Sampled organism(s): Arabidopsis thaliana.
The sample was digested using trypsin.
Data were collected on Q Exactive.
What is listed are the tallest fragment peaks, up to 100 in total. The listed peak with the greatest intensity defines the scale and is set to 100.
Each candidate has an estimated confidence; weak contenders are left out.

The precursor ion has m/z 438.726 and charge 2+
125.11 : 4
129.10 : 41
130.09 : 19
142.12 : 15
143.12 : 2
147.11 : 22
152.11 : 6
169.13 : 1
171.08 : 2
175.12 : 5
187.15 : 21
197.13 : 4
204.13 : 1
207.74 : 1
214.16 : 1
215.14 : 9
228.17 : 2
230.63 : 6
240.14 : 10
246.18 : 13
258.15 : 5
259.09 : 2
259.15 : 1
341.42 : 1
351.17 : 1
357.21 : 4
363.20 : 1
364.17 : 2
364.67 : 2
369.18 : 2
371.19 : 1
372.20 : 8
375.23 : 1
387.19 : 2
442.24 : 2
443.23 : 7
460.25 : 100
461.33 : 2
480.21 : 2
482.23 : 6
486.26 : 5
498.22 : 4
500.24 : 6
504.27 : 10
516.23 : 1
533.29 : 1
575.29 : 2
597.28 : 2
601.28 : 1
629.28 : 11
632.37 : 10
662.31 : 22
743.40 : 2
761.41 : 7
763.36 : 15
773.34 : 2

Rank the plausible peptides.
LTSDPSTR
ID confidence: very strong, 99%
Not ruled out: none

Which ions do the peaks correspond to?
175.12 [y1]; 363.20 [y3]; 460.25 [y4]; 230.63 [y4++]; 575.29 [y5]; 662.31 [y6]; 763.36 [y7]; 215.14 [b2]; 601.28 [b6]; 442.24 [y4-H2O]; 443.23 [y4-NH3]; 197.13 [b2-H2O]; 187.15 [a2]

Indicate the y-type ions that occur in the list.
y1, y3, y4, y5, y6 and y7.